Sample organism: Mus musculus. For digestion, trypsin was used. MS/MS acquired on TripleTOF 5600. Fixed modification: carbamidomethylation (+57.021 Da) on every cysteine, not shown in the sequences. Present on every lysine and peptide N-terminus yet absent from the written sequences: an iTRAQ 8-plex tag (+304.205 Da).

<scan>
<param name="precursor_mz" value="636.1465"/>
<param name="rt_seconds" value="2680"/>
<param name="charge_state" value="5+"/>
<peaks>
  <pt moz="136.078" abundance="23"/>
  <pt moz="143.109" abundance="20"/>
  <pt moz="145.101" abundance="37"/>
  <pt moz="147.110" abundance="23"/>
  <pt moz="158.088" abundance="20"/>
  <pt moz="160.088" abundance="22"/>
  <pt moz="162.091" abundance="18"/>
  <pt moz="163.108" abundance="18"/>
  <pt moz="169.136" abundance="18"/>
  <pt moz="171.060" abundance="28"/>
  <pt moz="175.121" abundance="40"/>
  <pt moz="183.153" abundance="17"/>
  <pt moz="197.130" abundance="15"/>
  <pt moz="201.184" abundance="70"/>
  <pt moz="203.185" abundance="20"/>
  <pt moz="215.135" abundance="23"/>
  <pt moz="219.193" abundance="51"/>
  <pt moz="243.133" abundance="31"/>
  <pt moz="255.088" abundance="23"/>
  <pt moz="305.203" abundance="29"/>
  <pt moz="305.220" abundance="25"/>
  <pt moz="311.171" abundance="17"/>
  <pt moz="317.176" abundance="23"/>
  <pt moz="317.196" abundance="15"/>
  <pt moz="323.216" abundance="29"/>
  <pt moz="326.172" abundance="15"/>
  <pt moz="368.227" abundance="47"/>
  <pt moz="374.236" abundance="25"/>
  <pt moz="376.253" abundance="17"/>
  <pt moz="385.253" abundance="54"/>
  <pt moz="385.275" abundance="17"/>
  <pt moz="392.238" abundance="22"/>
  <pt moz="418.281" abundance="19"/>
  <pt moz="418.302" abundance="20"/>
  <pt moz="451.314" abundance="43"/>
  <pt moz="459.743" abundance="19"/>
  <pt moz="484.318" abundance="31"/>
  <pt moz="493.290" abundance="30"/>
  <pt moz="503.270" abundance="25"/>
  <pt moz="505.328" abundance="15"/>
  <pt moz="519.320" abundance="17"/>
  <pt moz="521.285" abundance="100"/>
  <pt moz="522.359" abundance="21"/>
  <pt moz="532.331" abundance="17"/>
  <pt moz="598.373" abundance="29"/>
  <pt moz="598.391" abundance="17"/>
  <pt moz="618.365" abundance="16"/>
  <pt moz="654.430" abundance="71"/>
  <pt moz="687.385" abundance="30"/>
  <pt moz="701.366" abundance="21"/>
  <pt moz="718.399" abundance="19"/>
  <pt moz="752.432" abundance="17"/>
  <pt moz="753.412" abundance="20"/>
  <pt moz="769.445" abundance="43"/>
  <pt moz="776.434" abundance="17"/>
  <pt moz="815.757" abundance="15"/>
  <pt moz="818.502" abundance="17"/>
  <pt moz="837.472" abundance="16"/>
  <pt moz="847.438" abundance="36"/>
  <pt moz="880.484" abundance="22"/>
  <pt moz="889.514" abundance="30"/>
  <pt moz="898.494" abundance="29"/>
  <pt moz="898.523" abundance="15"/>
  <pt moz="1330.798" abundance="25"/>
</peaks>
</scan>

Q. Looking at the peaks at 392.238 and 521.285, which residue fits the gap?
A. The gap equals 129.047 and corresponds to glutamate (E), which has a residue mass of 129.043.

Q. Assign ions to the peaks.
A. 521.285 (b2); 654.430 (y6); 385.253 (y3); 368.227 (y3-NH3); 769.445 (y7); 175.121 (y1); 847.438 (b5); 484.318 (y4); 493.290 (a2); 898.494 (y8); 503.270 (b2-H2O); 1330.798 (y9); 880.484 (y8-H2O); 392.238 (b1); 701.366 (b4-H2O); 752.432 (y7-NH3); 837.472 (y12++)

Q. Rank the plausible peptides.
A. SEPTQALELTEDDIKEDGIVPLR
Match confidence: 0.99
Could also be: none close

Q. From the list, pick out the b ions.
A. b1, b2 and b5.

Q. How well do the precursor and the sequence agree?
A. The m/z calculates to 636.1487, so the error is -3.5 ppm.

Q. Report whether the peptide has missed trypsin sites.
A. Total missed: 1 (after K15).

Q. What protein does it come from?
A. Thioredoxin-like protein 1 (Txnl1, Q8CDN6), residues 212 to 234.